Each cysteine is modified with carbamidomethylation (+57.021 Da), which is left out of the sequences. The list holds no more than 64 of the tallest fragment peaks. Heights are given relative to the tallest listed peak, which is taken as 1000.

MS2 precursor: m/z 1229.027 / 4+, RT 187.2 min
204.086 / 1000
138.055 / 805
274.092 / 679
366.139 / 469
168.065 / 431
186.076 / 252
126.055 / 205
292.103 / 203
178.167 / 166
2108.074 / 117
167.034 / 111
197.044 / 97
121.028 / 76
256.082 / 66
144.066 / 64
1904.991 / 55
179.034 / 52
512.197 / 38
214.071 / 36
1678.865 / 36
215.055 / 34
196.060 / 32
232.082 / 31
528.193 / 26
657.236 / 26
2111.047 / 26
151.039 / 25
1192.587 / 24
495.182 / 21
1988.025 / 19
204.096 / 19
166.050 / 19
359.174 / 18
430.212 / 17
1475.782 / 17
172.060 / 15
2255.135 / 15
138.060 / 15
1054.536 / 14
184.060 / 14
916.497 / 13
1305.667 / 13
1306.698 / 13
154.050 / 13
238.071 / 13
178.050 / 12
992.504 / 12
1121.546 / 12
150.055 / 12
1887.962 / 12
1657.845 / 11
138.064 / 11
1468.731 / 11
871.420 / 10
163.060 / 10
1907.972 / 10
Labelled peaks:
mz,ion
1475.782,y12
359.174,b3
430.212,b4
916.497,b8
1657.845,b14
138.055,HexNAc fragment oxonium
144.066,HexNAc fragment oxonium
168.065,HexNAc-2H2O oxonium
186.076,HexNAc-H2O oxonium
204.086,HexNAc oxonium
274.092,NeuAc-H2O oxonium
292.103,NeuAc oxonium
366.139,HexHexNAc oxonium
512.197,HexHexNAcFuc oxonium
528.193,Hex2HexNAc oxonium
657.236,HexHexNAcNeuAc oxonium
1054.536,Y1(2+)
1904.991,Y0
2108.074,Y1
Sequence: LMNAPLYLAEWQN(+3007.06)ITK as its M+1 isotope
Confidence in the match: good, 90%
Modifications: an N-glycan of composition HexNAc5Hex6Fuc1NeuAc3 on N13; Molecular formula: C203H323N29O107S; Cleavages seen: 4 of 15; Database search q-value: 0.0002; Source protein: Amino acid transporter heavy chain SLC3A2 (Slc3a2, P10852); Species: Mus musculus; Observed mass: 4912.079 Da (M+1 peak); Stretches of unproven order: L1-N3, P5-L8, A9-I14, T15-K16

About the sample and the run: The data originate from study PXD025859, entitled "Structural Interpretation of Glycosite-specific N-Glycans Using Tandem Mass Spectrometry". Recorded for this sample: organism: Mus musculus; material: brain; treatment: untreated; extract: C18 desalting, MAX then HILIC glycopeptide enrichment. The protein sample was treated with trypsin for digestion. Instrument: Orbitrap Fusion Lumos; fragmentation: HCD.